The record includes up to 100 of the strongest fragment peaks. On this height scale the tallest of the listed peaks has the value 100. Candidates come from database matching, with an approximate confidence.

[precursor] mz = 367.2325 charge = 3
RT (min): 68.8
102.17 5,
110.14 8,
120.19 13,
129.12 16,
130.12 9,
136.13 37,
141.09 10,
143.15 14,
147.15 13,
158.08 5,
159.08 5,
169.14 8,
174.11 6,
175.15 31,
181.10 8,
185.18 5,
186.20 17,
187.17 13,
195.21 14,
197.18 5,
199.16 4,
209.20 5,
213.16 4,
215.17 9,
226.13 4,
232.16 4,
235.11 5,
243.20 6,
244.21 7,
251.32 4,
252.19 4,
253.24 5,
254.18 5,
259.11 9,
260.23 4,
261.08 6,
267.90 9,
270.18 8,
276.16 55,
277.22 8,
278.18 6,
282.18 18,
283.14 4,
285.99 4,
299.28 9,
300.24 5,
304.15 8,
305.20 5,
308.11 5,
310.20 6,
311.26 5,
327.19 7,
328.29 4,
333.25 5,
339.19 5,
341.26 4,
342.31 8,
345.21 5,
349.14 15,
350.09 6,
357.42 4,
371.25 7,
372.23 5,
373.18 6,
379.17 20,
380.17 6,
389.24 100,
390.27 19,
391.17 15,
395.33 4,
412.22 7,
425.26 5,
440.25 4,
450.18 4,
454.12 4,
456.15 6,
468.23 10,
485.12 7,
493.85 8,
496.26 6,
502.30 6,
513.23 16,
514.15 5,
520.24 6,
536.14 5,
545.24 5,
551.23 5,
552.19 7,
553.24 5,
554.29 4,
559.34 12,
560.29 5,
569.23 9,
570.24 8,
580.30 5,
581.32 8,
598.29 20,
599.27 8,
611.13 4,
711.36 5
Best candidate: IK(cam)LEGIITR
Probability correct: 55%
Other candidates: (cam)-IKLEGIITR 20%; something else 25%
The fragments leave the site open.
Observed mass: 1098.676 Da
Ion assignments, taking the likeliest candidate: 175.15 y1 | 276.16 y2 | 389.24 y3 | 195.21 y3(2+) | 502.30 y4 | 559.34 y5 | 493.85 y8(2+) | 299.28 b2 | 412.22 b3 | 598.29 b5 | 711.36 b6 | 259.11 y2-NH3 | 371.25 y3-H2O | 282.18 b2-NH3 | 390.27 y3 13C | 560.29 y5 13C | 599.27 b5 13C

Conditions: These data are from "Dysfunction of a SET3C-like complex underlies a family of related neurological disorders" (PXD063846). In terms of species, the sample is from Mus musculus. The sample: material: cells; treatment: bait: wild-type EGFP-ANKRD11. Digested with trypsin. Fragmentation used: HCD. MS2 resolution: low (0.5 m/z tolerance).